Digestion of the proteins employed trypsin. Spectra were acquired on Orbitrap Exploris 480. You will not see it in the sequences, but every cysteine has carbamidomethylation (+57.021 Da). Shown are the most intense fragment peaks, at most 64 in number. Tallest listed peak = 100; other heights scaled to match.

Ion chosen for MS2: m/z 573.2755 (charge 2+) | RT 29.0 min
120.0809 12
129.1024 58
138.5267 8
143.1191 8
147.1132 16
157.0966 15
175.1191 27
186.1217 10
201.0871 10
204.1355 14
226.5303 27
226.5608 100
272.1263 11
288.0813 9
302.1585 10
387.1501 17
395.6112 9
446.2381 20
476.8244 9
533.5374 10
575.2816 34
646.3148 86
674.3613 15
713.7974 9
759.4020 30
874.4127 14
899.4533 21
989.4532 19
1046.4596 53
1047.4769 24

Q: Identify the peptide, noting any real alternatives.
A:
1) VGDDIAEAAER 99%

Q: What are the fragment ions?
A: a2 (129.1024), b2 (157.0966), y1 (175.1191), AE internal (201.0871), b3 (272.1263), GDD internal (288.0813), b4 (387.1501), y4 (446.2381), y5 (575.2816), y6 (646.3148), y7 (759.4020), y8 (874.4127), y9 (989.4532), y10 (1046.4596)

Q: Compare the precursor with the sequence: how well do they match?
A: Error in ppm: +0.4 (calculated m/z 573.2753).

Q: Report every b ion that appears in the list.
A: b2, b3 and b4.

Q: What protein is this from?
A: asparagine--tRNA ligase (DAEQUDRAFT_723101, A0A165SRT4, Daedalea quercina), residues 435 to 445 (not unique: other genes encoding it, 1).